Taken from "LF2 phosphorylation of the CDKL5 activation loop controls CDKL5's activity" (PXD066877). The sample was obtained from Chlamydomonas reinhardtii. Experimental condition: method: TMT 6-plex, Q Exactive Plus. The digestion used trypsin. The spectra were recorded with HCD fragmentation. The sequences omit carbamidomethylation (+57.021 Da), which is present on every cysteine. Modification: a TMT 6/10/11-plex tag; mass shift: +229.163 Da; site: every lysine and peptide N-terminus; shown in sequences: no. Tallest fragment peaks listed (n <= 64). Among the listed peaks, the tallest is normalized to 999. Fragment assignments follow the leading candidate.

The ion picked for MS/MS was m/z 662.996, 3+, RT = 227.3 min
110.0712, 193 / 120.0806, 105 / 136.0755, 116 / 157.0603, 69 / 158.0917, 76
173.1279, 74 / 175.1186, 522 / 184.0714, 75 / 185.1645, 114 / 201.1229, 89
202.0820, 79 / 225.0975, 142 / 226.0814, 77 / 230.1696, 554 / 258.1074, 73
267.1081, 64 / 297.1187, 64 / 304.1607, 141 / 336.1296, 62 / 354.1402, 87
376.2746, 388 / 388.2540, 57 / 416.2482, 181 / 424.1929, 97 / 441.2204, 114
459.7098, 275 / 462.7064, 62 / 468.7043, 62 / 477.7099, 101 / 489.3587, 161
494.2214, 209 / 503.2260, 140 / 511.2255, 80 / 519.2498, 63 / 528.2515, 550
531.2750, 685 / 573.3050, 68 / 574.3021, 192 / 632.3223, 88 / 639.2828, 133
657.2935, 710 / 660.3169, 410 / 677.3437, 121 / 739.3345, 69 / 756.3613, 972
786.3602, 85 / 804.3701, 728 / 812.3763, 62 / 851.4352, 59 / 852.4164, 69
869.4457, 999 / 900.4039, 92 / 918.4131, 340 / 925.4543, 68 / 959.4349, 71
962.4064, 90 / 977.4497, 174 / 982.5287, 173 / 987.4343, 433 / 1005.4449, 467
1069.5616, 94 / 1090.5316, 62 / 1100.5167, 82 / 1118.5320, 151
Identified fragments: no assignments
Call: none found
Precursor neutral mass: 1985.966 Da